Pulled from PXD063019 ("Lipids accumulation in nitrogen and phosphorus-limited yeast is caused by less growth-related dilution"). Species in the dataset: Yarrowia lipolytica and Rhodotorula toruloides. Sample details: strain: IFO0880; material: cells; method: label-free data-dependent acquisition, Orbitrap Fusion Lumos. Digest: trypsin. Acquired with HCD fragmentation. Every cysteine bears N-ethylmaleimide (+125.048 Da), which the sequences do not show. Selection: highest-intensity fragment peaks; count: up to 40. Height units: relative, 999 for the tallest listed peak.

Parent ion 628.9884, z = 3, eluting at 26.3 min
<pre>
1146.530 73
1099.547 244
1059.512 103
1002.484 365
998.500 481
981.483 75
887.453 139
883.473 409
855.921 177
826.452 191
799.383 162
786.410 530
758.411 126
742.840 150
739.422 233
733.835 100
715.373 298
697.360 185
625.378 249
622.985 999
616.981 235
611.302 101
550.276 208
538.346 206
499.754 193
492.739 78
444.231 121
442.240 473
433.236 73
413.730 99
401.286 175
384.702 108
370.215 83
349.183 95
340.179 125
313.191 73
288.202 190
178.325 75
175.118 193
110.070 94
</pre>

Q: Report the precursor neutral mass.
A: Using (m/z − 1.00728) × 3, the mass is 1883.943 Da.

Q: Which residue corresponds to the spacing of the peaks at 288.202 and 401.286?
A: The two peaks differ by 113.084; this matches leucine or isoleucine (L/I), residue mass 113.084.

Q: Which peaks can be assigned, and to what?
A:
H immonium 110.070
y1 175.118
y2 288.202
y5^2 313.191
b7-H2O^2 349.183
y6^2 370.215
b8-H2O^2 384.702
y3 401.286
y7^2 413.730
y8-H2O^2 433.236
y8^2 442.240
b9^2 444.231
b10-H2O^2 492.739
y9^2 499.754
y4 538.346
y10^2 550.276
prec-H2O^3 622.985
y5 625.378
b7-H2O 697.360
b7 715.373
b15-H2O^2 733.835
y6 739.422
b15^2 742.840
a8 758.411
b8 786.410
b16^2 799.383
y7 826.452
b17^2 855.921
y8 883.473
b9 887.453
y9-NH3 981.483
y9 998.500
b10 1002.484
b11 1059.512
y10 1099.547
b12 1146.530

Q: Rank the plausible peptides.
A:
* RPLSSSSATN(deam)GSNSHLIR (0.99)